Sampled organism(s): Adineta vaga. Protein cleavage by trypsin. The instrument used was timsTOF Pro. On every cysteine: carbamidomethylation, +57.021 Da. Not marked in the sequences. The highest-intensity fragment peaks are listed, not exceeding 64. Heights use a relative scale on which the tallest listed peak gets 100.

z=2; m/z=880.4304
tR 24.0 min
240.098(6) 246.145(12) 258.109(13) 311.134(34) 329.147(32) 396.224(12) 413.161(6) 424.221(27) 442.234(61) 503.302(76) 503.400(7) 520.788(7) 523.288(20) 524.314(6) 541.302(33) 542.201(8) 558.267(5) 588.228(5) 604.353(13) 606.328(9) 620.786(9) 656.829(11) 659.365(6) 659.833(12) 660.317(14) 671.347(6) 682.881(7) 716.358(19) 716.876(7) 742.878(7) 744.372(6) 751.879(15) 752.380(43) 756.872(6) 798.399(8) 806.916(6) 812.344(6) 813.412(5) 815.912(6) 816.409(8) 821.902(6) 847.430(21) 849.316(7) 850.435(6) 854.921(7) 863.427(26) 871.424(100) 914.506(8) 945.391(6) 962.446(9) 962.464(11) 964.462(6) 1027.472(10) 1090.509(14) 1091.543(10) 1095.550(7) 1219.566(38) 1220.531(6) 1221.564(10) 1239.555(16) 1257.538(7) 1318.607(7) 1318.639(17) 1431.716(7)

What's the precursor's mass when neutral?
With 1.00728 as the proton mass, (m/z − 1.00728) × 2 = 1758.846 Da.

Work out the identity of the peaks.
503.30 = y4, 604.35 = y5, 962.46 = y8, 1090.51 = y9, 1219.57 = y10, 1318.64 = y11, 1431.72 = y12, 716.36 = y12(2+), 751.88 = y13(2+), 815.91 = y14(2+), 258.11 = b2, 329.15 = b3, 442.23 = b4, 541.30 = b5, 798.40 = b7, 1257.54 = b11, 742.88 = y13-H2O(2+), 806.92 = y14-H2O(2+), 240.10 = b2-H2O, 311.13 = b3-H2O, 424.22 = b4-H2O, 523.29 = b5-H2O, 1239.56 = b11-H2O, 871.42 = parent-H2O(2+), 816.41 = y14(2+) M+1

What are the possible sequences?
1. EQALVEQENDTPMKK, 99%